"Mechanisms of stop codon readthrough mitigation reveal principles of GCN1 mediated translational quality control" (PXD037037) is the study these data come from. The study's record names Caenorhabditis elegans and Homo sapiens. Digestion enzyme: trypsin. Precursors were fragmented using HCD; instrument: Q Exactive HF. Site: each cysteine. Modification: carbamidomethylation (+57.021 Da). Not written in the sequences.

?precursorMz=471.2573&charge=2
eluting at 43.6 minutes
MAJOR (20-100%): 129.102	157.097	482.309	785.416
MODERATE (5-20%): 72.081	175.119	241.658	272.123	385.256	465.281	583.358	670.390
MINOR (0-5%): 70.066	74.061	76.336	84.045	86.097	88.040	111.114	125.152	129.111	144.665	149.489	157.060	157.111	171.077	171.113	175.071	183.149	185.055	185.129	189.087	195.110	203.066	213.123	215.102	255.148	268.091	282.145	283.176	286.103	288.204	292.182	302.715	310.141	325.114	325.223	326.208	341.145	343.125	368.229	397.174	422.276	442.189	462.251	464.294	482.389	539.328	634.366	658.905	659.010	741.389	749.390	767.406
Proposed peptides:
1. GVDSTPPLR - very high, 99%
Theoretical neutral mass: 940.4978 Da; Precursor error: +2.4 ppm; Share of listed intensity explained: 83%; Cleavages seen: 7 of 8; Source protein: Cytochrome c oxidase polypeptide VIIc (CELE_F29B9.11, Q9GYI1); Position in protein: 23-31; Taxon: Caenorhabditis elegans; Neutral mass: 940.500 Da
Annotation: 70.066 [P immonium]; 72.081 [V immonium]; 74.061 [T immonium]; 86.097 [L/I immonium]; 88.040 [D immonium]; 129.102 [a2]; 157.097 [b2]; 171.077 [internal ST-H2O]; 175.071 [internal DS-CO]; 175.119 [y1]; 185.055 [internal DS-H2O]; 189.087 [internal ST]; 203.066 [internal DS]; 215.102 [internal VD]; 241.658 [y4²⁺]; 272.123 [b3]; 283.176 [y5-H2O²⁺]; 288.204 [y2]; 292.182 [y5²⁺]; 341.145 [b4-H2O]; 368.229 [y3-NH3]; 385.256 [y3]; 462.251 [precursor-H2O²⁺]; 465.281 [y4-NH3]; 482.309 [y4]; 583.358 [y5]; 670.390 [y6]; 749.390 [b8-H2O]; 785.416 [y7]